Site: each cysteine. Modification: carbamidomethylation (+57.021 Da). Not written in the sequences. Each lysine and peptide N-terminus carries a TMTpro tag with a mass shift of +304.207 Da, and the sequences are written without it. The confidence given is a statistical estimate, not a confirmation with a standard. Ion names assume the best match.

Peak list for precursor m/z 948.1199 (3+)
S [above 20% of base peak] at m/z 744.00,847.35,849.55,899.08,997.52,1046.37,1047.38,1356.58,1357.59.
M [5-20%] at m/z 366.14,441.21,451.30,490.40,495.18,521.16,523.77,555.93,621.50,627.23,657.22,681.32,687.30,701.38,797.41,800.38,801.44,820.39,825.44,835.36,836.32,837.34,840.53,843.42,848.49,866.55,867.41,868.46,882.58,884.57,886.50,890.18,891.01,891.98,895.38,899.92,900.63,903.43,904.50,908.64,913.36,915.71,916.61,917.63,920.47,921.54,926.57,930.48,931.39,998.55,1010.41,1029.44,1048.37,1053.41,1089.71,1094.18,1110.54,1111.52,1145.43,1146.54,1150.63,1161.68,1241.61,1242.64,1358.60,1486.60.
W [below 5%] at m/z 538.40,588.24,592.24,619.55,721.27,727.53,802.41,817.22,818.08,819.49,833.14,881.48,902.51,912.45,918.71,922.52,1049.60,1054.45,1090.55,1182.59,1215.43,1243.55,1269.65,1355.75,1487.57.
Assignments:
ion	m/z
y4	592.24
y5	721.27
y6	836.32
y8	1046.37
y8^2	523.77
y9	1145.43
y12	1486.60
y12^2	744.00
y13^2	801.44
b2	521.16
b4	797.41
b6	997.52
b7	1110.54
b7^2	555.93
b8	1241.61
b9	1356.58
b12^2	849.55
b13^2	899.08
y8-17	1029.44
y6 iso1	837.34
b6 iso1	998.55
y8 iso1	1047.38
b7 iso1	1111.52
y9 iso1	1146.54
b8 iso1	1242.64
b9 iso1	1357.59
y12 iso1	1487.57
Potential peptides:
  TDYLSIIMDPDEVPLDEQCER (0.99)
Chemical formula: C115[13C]7H193N27[15N]2O44S2
Monoisotopic mass: 2841.3373 Da
Error: +0.2 ppm
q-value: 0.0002
From protein: Vascular endothelial growth factor receptor 1 (FLT1, P17948)
Species: Homo sapiens
Precursor neutral mass: 2841.338 Da

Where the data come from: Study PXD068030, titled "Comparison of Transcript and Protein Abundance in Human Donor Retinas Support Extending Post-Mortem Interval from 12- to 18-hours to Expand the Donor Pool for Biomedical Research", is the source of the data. The sample was obtained from Homo sapiens. The sample: material: retina (macular punch inferior to fovea); mixed in multiplex: post-mortem interval 12 h and 18 h, 7 donors; fraction: high pH fraction 21% acetonitrile. Proteins were subjected to digestion with trypsin. How were the spectra acquired? On Orbitrap Eclipse, using CID. Fragment masses are of low resolution, good to about 0.5 m/z.